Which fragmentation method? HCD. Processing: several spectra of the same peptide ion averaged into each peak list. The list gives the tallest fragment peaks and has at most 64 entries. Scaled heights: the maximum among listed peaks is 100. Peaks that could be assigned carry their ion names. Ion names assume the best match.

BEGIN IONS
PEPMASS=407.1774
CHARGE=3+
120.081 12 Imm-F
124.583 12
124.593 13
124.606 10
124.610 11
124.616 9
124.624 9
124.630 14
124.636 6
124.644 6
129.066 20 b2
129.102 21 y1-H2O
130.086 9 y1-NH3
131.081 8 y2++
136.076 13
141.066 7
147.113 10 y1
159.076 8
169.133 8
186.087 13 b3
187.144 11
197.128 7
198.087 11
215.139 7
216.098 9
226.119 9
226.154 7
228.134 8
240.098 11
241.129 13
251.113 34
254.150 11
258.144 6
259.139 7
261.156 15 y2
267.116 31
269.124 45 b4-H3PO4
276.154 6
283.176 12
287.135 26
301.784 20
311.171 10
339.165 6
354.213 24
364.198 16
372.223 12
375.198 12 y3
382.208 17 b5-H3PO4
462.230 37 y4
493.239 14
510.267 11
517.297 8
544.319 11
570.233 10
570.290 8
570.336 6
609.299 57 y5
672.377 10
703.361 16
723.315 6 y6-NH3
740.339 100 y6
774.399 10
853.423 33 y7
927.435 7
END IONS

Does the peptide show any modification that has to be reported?
Yes. The peptide carries the following: phosphorylation on T4.

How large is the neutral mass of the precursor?
Using (m/z − 1.00728) × 3, the mass is 1218.510 Da.

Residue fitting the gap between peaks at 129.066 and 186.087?
The step is 57.021; glycine (G) has residue mass 57.021 and matches it.

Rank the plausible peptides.
AGGT[Phospho]IMFSNNK (prob. 99%)

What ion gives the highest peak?
Assignment for m/z 740.339: y6, i.e. the last 6 residues (MFSNNK), charge 1+.